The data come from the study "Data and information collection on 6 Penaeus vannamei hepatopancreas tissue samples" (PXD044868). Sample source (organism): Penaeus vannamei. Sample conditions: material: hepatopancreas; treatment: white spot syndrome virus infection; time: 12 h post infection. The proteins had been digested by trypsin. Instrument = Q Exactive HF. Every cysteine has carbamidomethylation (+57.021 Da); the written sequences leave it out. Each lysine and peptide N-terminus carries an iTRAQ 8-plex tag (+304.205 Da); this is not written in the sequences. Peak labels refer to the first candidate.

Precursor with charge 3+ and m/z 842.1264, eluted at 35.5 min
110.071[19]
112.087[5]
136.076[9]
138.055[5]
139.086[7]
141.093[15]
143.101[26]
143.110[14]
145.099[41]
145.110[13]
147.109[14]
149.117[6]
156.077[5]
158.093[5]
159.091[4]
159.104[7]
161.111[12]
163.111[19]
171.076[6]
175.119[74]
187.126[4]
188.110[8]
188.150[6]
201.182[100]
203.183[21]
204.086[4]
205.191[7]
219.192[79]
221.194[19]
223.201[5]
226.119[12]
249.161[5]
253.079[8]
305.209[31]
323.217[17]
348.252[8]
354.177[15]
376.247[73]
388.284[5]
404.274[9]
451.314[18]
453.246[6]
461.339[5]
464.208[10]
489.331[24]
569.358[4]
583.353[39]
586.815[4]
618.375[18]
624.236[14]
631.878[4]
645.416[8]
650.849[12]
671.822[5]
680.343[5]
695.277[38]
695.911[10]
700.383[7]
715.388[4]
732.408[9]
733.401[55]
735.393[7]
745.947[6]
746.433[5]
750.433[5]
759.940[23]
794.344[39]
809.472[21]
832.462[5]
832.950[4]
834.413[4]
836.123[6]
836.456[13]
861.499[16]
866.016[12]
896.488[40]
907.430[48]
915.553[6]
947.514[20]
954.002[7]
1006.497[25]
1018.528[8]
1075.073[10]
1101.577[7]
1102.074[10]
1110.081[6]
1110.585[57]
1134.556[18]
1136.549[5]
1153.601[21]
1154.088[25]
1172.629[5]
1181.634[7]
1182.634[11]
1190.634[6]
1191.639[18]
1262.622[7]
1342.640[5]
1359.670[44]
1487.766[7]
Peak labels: 175.12 [y1 +R], 464.21 [y4 +SSD], 624.24 [y5 +C], 695.28 [y6 +A], 794.34 [y7 +V], 907.43 [y8 +I], 1006.50 [y9 +V], 1134.56 [y10 +Q], 1262.62 [y11 +Q], 1359.67 [y12 +P], 680.34 [y12^2], 896.49 [y13^2 +K], 954.00 [y14^2 +D], 1018.53 [y15^2 +E], 1075.07 [y16^2 +L], 376.25 [b1 +A], 489.33 [b2 +L], 618.38 [b3 +E], 733.40 [b4 +D], 583.35 [b5^2 +K], 631.88 [b6^2 +P], 695.91 [b7^2 +Q], 759.94 [b8^2 +Q], 809.47 [b9^2 +V], 866.02 [b10^2 +I], 915.55 [b11^2 +V], 158.09 [y1-NH3], 1342.64 [y12-NH3], 671.82 [y12-NH3^2], 715.39 [b4-H2O], 348.25 [a1], 461.34 [a2], 836.12 [precursor-H2O^3], 836.46 [precursor-NH3^3], 226.12 [int(PQ)], 354.18 [int(PQQ)], 453.25 [int(PQQV)], 112.09 [immonium R-NH3]
Possible sequences:
1. ALEDKPQQVIVACSSDR (99%)
Error: -0.1 ppm
Explained intensity: 47%
Cleavages seen: 14 of 16
Neutral mass: 2523.357 Da
Stretches of unproven order: S14-D16